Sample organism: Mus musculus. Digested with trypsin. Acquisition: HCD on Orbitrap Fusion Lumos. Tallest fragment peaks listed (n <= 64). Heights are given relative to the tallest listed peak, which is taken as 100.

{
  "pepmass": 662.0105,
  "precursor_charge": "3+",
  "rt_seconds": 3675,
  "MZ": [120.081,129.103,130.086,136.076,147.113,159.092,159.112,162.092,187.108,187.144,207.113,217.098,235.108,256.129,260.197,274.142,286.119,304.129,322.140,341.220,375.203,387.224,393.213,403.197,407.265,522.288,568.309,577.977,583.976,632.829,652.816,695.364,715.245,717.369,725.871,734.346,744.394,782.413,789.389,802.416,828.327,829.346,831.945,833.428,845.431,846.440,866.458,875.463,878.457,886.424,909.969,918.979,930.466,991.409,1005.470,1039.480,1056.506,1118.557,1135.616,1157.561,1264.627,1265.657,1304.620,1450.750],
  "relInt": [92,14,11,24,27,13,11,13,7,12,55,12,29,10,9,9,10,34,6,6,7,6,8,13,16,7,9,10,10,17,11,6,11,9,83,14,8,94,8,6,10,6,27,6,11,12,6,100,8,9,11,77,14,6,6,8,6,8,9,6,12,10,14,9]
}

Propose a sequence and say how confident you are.
FSSVLWEEKAREDFIK, 0.99

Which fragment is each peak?
y1 147.113, y2 260.197, y3 407.265, y4 522.288, y9 1135.616, y9++ 568.309, y10++ 632.829, y11++ 725.871, y12++ 782.413, y13++ 831.945, y14++ 875.463, y14+++ 583.976, y15++ 918.979, b2 235.108, b3 322.140, b13++ 789.389, y1-H2O 129.103, y1-NH3 130.086, y14-H2O++ 866.458, y15-H2O++ 909.969, b2-H2O 217.098, b3-H2O 304.129, b4-H2O 403.197, a2 207.113, internal SV-CO 159.112, internal SV 187.108, internal SSV-H2O 256.129, internal SSV 274.142, internal SSVL 387.224, F immonium 120.081, W immonium 159.092